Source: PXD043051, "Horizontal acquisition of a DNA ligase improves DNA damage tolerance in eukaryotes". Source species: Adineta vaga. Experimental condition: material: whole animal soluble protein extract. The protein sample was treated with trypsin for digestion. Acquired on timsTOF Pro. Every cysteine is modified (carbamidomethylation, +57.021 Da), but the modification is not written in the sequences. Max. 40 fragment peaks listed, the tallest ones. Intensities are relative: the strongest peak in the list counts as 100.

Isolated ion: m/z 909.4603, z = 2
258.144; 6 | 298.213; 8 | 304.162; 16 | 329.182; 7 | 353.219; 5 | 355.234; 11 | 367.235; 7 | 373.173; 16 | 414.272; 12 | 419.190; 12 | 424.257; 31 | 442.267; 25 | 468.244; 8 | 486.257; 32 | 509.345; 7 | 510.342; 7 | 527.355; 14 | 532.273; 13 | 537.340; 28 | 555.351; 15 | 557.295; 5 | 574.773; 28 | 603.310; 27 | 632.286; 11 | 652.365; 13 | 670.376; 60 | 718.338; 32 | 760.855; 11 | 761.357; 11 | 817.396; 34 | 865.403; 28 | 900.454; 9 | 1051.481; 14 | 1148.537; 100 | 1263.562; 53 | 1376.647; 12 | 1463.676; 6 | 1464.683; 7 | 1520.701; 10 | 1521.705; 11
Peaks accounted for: y2+ +ER 304.162; y3+ +D 419.190; y4+ +L 532.273; y5+ +A 603.310; y6+ +D 718.338; y7+ +F 865.403; y8+ +W 1051.481; y9+ +P 1148.537; y9++ 574.773; y10+ +D 1263.562; y10++ 632.286; y11+ +I 1376.647; y12+ +S 1463.676; y13+ +G 1520.701; y13++ 760.855; y14++ +L 817.396; b3+ +ALL 298.213; b4+ +G 355.234; b5+ +S 442.267; b6+ +I 555.351; b7+ +D 670.376; b5-H2O+ 424.257; b6-H2O+ 537.340; b7-H2O+ 652.365; a5+ 414.272; a6+ 527.355; parent-H2O++ 900.454; int. LGS 258.144; int. GSID 373.173; y13++ isotope 761.357; y12+ isotope 1464.683; y13+ isotope 1521.705
ID: ALLGSIDPWFDALDER
Probability correct: 0.99
Close rivals: none
Modifications: none; Molecular formula: C83H124N20O26; Precursor error: +3.6 ppm; Bonds covered: 13 of 15; Residues whose order the peaks leave open: A1-L2, E15-R16